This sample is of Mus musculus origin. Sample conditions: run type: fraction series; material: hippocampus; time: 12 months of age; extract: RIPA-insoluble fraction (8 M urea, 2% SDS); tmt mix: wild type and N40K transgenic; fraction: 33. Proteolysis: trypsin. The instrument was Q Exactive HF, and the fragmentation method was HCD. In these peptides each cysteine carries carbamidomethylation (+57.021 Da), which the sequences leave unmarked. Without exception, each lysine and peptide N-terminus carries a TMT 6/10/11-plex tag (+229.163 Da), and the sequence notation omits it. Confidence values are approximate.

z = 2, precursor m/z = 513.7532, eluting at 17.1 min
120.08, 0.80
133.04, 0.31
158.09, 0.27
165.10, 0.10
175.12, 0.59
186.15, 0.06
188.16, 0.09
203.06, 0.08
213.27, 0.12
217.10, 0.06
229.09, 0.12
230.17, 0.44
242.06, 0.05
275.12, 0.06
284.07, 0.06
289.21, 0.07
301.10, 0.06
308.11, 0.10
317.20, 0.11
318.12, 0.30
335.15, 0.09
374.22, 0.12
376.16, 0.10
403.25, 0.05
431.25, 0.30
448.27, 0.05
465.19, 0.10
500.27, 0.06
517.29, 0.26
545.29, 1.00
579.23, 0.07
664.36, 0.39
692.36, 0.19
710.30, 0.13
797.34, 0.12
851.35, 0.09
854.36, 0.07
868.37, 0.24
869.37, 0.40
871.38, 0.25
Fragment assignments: 545.29 b4; 120.08 imm F; 175.12 y1; 230.17 whole tag; 664.36 a5; 133.04 imm C(cam); 318.12 y2-NH3; 431.25 b3; 158.09 y1-NH3; 517.29 a4; 692.36 b5; 710.30 y6; 229.09 internal GGN; 374.22 b2; 317.20 b1; 465.19 y3-NH3; 376.16 internal GGNF; 308.11 internal FC; 335.15 y2; 289.21 a1; 579.23 y4-NH3; 403.25 a3
Possible sequences:
1. SGGNFCR (confidence 0.99)
Elemental formula: C39[13C]4H68N13[15N]O13S
Monoisotopic mass: 1025.4916 Da
Bond coverage: 6 of 6
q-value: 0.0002
Source protein: Glutamate receptor ionotropic, NMDA 2B (Grin2b, Q01097)
Neutral mass: 1025.492 Da